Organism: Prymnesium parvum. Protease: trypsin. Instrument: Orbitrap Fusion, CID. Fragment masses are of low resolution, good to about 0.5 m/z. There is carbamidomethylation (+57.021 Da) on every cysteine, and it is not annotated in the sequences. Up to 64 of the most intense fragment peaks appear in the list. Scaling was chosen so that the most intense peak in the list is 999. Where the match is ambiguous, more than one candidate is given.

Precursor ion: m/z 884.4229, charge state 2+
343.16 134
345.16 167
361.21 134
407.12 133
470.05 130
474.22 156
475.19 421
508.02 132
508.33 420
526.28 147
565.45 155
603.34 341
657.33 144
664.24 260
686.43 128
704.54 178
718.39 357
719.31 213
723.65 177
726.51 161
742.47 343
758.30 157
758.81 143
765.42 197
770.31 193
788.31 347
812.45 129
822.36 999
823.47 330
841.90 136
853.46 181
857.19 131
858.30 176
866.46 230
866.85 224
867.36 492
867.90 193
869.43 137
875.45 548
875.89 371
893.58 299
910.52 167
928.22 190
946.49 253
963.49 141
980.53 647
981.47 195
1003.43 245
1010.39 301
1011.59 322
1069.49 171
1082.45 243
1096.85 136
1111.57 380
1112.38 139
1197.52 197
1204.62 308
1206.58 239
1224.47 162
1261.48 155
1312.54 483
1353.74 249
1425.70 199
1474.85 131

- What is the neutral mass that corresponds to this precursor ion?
  Mass (neutral) 1766.831 Da, computed as (m/z − 1.00728) × 2.

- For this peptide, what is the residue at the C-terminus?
  Lysine (K)

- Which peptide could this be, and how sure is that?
  ETALELMSAGTGVTMEK
Confidence: 0.99

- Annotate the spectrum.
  {"y3": 407.12, "y4": 508.33, "b5-H2O": 526.28, "b6": 657.33, "y6": 664.24, "y7": 765.42, "b7-H2O": 770.31, "b7": 788.31, "y8": 822.36, "y8 13C": 823.47, "precursor-H2O^2": 875.89, "y9": 893.58, "b9": 946.49, "y10-NH3": 963.49, "y10": 980.53, "y10 13C": 981.47, "b10": 1003.43, "y11": 1111.57, "y11 13C": 1112.38, "y12-H2O": 1206.58, "y12": 1224.47, "y13": 1353.74, "b15-H2O": 1474.85}

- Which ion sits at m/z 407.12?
  The ion y3 gives the peak at m/z 407.12; it corresponds to the last 3 residues (MEK), charge 1+.

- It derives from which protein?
  ATP-dependent Clp protease proteolytic subunit (AB1Y20_018959, A0AB34JR81), residues 200 to 216.

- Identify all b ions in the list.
  b6, b7, b9 and b10.